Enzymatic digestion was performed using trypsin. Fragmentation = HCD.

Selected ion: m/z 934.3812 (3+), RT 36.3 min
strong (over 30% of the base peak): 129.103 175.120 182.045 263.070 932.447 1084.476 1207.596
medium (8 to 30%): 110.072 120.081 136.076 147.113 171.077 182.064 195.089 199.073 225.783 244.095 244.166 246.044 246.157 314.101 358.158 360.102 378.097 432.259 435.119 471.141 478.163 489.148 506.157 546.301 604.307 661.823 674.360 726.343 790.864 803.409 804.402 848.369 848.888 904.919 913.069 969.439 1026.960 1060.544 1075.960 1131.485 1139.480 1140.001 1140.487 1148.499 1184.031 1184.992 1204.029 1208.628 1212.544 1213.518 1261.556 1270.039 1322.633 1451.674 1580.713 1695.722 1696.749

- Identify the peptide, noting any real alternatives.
    DM(+15.99)DGAQDDELDEEDFKEEQNSVAR - confident, 99%

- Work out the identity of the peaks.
  immonium F 120.081
y(1) 175.120
b(2)-CH4SO 199.073
QD internal 244.095
y(2) 246.157
b(2) 263.070
b(3)-CH4SO 314.101
DDE internal 360.102
b(3) 378.097
y(4) 432.259
b(4) 435.119
a(5) 478.163
DEED internal 489.148
b(5) 506.157
y(5) 546.301
y(10)²⁺ 604.307
y(11)²⁺ 661.823
y(6) 674.360
y(12)²⁺ 726.343
y(13)²⁺ 790.864
y(7) 803.409
y(14)²⁺ 848.369
y(15)²⁺ 904.919
y(8) 932.447
y(16)²⁺ 969.439
y(17)²⁺ 1026.960
y(9) 1060.544
y(18)-NH3²⁺ 1075.960
y(18)²⁺ 1084.476
y(19)-H2O²⁺ 1139.480
y(19)-NH3²⁺ 1140.001
y(19)²⁺ 1148.499
y(20)²⁺ 1184.031
y(21)-NH3²⁺ 1204.029
y(10) 1207.596
y(21)²⁺ 1212.544
y(22)²⁺ 1270.039
y(11) 1322.633
y(12) 1451.674
y(13) 1580.713

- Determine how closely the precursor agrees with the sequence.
  A theoretical m/z of 934.3824 puts the error at -1.3 ppm.

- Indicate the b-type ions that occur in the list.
  b2, b3, b4 and b5.

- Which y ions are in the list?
  y1, y2, y4, y5, y6, y7, y8, y9, y10, y11, y12, y13, y14, y15, y16, y17, y18, y19, y20, y21 and y22.

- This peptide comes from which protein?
  Vacuolar protein sorting-associated protein 35 (CFC21_074105, A0A9R1HNI1), residues 556 to 579; the same sequence is also encoded elsewhere (other genes: 3).